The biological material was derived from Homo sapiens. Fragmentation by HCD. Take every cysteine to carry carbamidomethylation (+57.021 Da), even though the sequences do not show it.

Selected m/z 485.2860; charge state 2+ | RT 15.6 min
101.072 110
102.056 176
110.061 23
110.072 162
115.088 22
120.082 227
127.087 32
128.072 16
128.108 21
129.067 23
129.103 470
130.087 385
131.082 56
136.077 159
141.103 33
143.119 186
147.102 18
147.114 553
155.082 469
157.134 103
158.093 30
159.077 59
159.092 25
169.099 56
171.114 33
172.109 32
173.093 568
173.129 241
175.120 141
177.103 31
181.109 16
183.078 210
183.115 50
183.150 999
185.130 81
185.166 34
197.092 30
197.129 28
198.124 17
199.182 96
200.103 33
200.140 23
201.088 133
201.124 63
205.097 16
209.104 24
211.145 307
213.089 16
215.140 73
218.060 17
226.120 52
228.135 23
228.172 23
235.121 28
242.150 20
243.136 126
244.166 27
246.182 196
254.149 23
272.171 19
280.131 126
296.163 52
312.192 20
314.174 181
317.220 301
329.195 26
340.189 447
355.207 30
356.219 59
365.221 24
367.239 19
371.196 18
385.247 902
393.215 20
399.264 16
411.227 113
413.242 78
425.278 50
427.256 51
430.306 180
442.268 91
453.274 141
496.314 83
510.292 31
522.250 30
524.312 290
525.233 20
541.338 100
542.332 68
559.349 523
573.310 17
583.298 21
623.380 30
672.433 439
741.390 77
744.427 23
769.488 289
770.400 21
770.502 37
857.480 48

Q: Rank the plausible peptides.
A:
1) (ac)-SAPLELAVK, 99%

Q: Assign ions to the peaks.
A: 102.056 is a1, 129.103 is y1-H2O, 130.087 is y1-NH3, 141.103 is int(AP-CO), 143.119 is int(AV-CO), 147.114 is y1, 157.134 is int(LA-CO), 169.099 is int(AP), 171.114 is int(AV), 173.093 is a2, 183.078 is b2-H2O, 183.150 is int(PL-CO), 185.130 is int(LA), 201.088 is b2, 211.145 is int(PL), 215.140 is int(LE-CO), 228.172 is y2-H2O, 243.136 is int(LE), 246.182 is y2, 280.131 is b3-H2O, 296.163 is int(ELA-H2O), 314.174 is int(ELA), 317.220 is y3, 340.189 is int(PLE), 356.219 is int(LEL), 385.247 is y7 2+, 393.215 is b4-H2O, 411.227 is b4, 413.242 is int(ELAV), 427.256 is int(LELA), 430.306 is y4, 453.274 is int(PLEL), 524.312 is int(PLELA), 541.338 is y5-H2O, 559.349 is y5, 623.380 is int(PLELAV), 672.433 is y6, 769.488 is y7

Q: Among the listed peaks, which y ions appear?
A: y1, y2, y3, y4, y5, y6 and y7.

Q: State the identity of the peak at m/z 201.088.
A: The peak at m/z 201.088 is b2: the first 2 residues (SA), charge 1+.